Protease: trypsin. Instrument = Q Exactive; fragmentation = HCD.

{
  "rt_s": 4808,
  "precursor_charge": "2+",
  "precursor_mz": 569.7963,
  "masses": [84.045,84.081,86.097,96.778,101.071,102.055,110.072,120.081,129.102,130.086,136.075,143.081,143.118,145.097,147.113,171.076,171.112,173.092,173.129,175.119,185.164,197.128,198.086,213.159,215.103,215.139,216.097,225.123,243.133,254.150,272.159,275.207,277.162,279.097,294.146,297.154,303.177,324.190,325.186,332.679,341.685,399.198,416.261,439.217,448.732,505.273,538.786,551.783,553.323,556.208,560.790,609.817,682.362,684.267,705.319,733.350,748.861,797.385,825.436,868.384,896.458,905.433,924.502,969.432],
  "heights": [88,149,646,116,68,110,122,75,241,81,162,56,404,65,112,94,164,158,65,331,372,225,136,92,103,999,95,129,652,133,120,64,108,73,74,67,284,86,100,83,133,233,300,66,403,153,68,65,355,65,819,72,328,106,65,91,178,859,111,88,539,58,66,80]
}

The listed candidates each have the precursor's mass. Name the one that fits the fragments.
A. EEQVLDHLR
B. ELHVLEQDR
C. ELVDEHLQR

Final answer: C, ELVDEHLQR.

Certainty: 99%
Marked peaks: 215.139 = a2; 797.385 = y6; 560.790 = p-H2O++; 243.133 = b2; 86.097 = immonium L/I; 896.458 = y7; 448.732 = y7++; 185.164 = int LV-CO; 553.323 = y4; 175.119 = y1; 682.362 = y5; 416.261 = y3; 303.177 = y2; 399.198 = y6++; 505.273 = y8++; 341.685 = y5++; 225.123 = b2-H2O; 110.072 = immonium H; 102.055 = a1; 277.162 = y4++; 215.103 = int VD; 213.159 = int LV; 84.045 = immonium E-H2O; 324.190 = b3-H2O; 332.679 = y5-H2O++; 101.071 = immonium Q; 439.217 = b4-H2O; 705.319 = b6-H2O
Looks chimeric with: GITALQM[Oxidation]DM[Oxidation]K, charge 2, m/z 570.28; its peaks: 147.113 = y1; 171.112 = b2; 272.159 = b3; 294.146 = y2; 556.208 = y4; 684.267 = y5; 868.384 = y7; 969.432 = y8